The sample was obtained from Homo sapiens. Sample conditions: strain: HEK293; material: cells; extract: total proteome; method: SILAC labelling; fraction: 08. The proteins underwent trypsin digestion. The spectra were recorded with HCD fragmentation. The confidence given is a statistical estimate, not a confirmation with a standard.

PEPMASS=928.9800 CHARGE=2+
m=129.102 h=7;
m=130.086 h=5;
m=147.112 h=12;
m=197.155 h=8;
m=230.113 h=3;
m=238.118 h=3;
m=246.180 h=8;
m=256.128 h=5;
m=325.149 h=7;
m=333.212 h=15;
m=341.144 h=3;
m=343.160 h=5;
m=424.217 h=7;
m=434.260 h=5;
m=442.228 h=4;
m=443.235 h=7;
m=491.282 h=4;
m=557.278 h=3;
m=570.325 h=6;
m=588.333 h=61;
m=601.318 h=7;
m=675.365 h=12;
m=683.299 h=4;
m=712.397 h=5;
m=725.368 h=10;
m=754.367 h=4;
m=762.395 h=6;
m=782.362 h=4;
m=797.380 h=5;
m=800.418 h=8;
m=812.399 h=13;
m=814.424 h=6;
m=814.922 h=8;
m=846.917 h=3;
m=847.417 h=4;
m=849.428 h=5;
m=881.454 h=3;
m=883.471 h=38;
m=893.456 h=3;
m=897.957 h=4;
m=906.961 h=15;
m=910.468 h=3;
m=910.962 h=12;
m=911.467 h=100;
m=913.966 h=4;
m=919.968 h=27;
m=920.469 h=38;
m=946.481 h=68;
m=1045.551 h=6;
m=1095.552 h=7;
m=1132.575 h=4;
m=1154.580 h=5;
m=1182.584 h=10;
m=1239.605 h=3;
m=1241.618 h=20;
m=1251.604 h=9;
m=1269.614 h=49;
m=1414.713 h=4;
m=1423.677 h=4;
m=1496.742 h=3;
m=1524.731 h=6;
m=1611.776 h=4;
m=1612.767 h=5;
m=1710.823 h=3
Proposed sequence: TQGRGGPASVPSSSPGTSVK
Conf.: high
Not ruled out: nothing close
Molecular formula: C76H129N25O29
Theoretical neutral mass: 1855.9388 Da
Error: +3.6 ppm
Backbone bonds with an ion: 15 of 19
Protein match: Cytoplasmic dynein 1 light intermediate chain 2 (DYNC1LI2, O43237)
Position in protein: 394-413
Protein's organism: Homo sapiens
Measured neutral mass: 1855.945 Da
Fragment matches:
  129.10 y1-18
  130.09 y1-17
  147.11 y1
  230.11 b2
  238.12 internal PAS-18
  246.18 y2
  256.13 internal PAS
  333.21 y3
  343.16 internal SPGT
  434.26 y4
  442.23 internal PGTSV
  443.24 b4
  491.28 y5
  557.28 b6
  570.33 y6-18
  588.33 y6
  675.37 y7
  725.37 b8
  762.40 y8
  797.38 b18-18^2
  812.40 b9
  814.42 y18^2
  814.92 y18^2 isotope
  846.92 b19-18^2
  847.42 b19-18^2 isotope
  849.43 y9
  883.47 a10
  893.46 b10-18
  911.47 b10
  919.97 parent-18^2
  920.47 parent-17^2
  946.48 y10
  1045.55 y11
  1095.55 b12
  1132.58 y12
  1182.58 b13
  1241.62 a14
  1251.60 b14-18
  1269.61 b14
  1414.71 y16
  1423.68 b16
  1496.74 a17
  1524.73 b17
  1611.78 b18
  1612.77 b18 isotope
  1710.82 b19